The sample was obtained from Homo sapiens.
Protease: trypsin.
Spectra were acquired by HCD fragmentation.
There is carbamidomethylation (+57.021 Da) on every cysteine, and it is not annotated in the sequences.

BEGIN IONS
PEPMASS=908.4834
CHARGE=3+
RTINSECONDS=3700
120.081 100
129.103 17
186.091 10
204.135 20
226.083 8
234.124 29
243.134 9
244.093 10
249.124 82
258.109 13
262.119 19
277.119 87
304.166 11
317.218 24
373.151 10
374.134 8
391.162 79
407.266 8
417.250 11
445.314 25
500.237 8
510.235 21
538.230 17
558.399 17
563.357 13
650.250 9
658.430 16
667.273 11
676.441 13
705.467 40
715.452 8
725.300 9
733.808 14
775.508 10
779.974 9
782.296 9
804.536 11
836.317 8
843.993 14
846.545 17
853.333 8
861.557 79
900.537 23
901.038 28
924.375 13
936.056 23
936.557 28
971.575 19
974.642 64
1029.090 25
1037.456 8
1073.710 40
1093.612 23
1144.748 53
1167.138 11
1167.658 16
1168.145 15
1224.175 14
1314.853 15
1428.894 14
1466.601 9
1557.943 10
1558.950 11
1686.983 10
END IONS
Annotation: 204.14 [y2], 317.22 [y3], 445.31 [y4], 558.40 [y5], 705.47 [y6], 804.54 [y7], 861.56 [y8], 974.64 [y9], 1073.71 [y10], 1144.75 [y11], 1314.85 [y13], 1428.89 [y14], 1557.94 [y15], 1686.98 [y16], 843.99 [y16²⁺], 900.54 [y17²⁺], 936.06 [y18²⁺], 971.58 [y19²⁺], 1029.09 [y20²⁺], 1093.61 [y21²⁺], 1167.14 [y22²⁺], 1224.18 [y23²⁺], 277.12 [b2], 391.16 [b3], 538.23 [b4], 667.27 [b5], 782.30 [b6], 853.33 [b7], 924.38 [b8], 1037.46 [b9], 1466.60 [b13], 129.10 [y1-H2O], 373.15 [b3-H2O], 374.13 [b3-NH3], 650.25 [b5-NH3], 836.32 [b7-NH3], 249.12 [a2], 510.24 [a4], 226.08 [EN-H2O internal], 234.12 [NF-CO internal], 243.13 [LE internal], 244.09 [EN internal], 258.11 [DAA internal], 262.12 [NF internal], 304.17 [GVF internal], 417.25 [IGVF internal], 120.08 [imm. F], 901.04 [y17²⁺ iso1], 936.56 [y18²⁺ iso1], 1558.95 [y15 iso1]
Candidate sequences:
* FENFEDAALEENGLAVIGVFLKLGK, very high, 99%
PTMs: none; Monoisotopic mass: 2722.4218 Da; Error: +2.4 ppm; Bond coverage: 22 of 24; Protein's organism: Homo sapiens; Observed mass: 2722.428 Da